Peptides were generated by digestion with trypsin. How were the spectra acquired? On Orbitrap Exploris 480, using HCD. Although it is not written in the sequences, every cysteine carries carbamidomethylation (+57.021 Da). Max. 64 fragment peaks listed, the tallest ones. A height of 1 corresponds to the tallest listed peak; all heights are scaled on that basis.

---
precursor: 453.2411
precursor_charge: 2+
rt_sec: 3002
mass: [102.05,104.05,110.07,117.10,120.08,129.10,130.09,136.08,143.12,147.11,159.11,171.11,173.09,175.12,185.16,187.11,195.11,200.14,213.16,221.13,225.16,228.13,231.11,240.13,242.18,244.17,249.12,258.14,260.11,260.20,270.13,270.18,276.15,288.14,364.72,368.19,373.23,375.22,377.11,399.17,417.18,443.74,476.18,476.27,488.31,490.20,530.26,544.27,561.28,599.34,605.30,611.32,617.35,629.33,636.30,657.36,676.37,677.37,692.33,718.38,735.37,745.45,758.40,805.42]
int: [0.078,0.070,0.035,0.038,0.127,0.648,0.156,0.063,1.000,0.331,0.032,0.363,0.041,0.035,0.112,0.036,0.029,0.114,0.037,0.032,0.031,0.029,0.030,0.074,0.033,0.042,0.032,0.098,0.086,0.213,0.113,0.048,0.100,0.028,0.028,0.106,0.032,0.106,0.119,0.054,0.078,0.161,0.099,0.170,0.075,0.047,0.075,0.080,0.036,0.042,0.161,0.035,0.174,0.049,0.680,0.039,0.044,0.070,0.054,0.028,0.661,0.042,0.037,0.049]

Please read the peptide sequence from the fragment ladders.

The precursor has m/z 453.2411 and charge 2+, which gives a neutral mass of 904.468 Da.

y series | from C-terminus | start H2O + H+ (19.018):
y1 147.11: +128.09 = K
y2 260.20: +113.09 = L/I
y3 375.22: +115.02 = D
y4 476.27: +101.05 = T
y5 636.30: +160.03 = C(+57.02)
y6 735.37: +99.07 = V
From the last y ion up to MH+: 170.10 = possibly A + V, or G + L/I

In the b series, reading runs from the N-terminus and begins at a proton (1.007):
b2 171.11: +170.10 = possibly A + V, or G + L/I
b3 270.18: +99.07 = V

So far the sequence reads (170.10 Da)VCTDLK, with masses in place of the unread parts. L stands for leucine or isoleucine, which have the same mass.

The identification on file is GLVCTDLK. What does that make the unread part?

170.10 = GL (calculated 170.106)
Total: 904.469 Da calculated, 904.468 Da from the precursor.

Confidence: secure
Ions assigned:
147.11 → y1
260.20 → y2
375.22 → y3
476.27 → y4
636.30 → y5
735.37 → y6
368.19 → y6 2+
171.11 → b2
270.18 → b3
129.10 → y1-H2O
130.09 → y1-NH3
143.12 → a2
242.18 → a3
185.16 → internal-LV-CO
213.16 → internal-LV
260.11 → internal-VC
377.11 → internal-CTD
476.18 → internal-VCTD
490.20 → internal-CTDL